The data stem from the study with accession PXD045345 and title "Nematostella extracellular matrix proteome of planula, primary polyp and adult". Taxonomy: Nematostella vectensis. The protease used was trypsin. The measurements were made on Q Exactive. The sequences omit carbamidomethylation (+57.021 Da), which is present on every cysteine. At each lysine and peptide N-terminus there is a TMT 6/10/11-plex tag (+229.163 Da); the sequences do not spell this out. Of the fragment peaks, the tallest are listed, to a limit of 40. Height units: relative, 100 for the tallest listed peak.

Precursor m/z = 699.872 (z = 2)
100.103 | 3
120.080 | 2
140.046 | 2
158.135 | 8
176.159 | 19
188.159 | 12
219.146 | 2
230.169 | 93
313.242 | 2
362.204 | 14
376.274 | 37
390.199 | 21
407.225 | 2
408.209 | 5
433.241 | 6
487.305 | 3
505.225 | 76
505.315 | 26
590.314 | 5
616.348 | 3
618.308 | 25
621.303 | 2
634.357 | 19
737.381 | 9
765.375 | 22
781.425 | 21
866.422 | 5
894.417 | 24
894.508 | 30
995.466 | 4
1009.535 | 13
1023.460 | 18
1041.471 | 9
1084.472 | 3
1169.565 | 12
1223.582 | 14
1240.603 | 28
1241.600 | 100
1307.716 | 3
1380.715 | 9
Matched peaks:
376.274 → y1+ +K
505.315 → y2+ +E
634.357 → y3+ +E
781.425 → y4+ +F
894.508 → y5+ +L
1009.535 → y6+ +D
390.199 → b1+ +C
505.225 → b2+ +D
618.308 → b3+ +L
765.375 → b4+ +F
894.417 → b5+ +E
1023.460 → b6+ +E
487.305 → y2-H2O+
616.348 → y3-H2O+
362.204 → a1+
590.314 → a3+
737.381 → a4+
866.422 → a5+
995.466 → a6+
120.080 → imm. F
230.169 → cleaved tag
Possible peptides:
1) CDLFEEK: very strong
Elemental formula: C56[13C]8H101N11[15N]2O19S; Calculated monoisotopic mass: 1397.7266 Da; Share of listed intensity explained: 66%; Backbone bonds with an ion: 6 of 6; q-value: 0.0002; Source protein: T-complex protein 1 subunit eta (NEMVEDRAFT_v1g238513, A7RIF0); Protein positions: 344-350; Taxon: Nematostella vectensis; Neutral mass: 1397.729 Da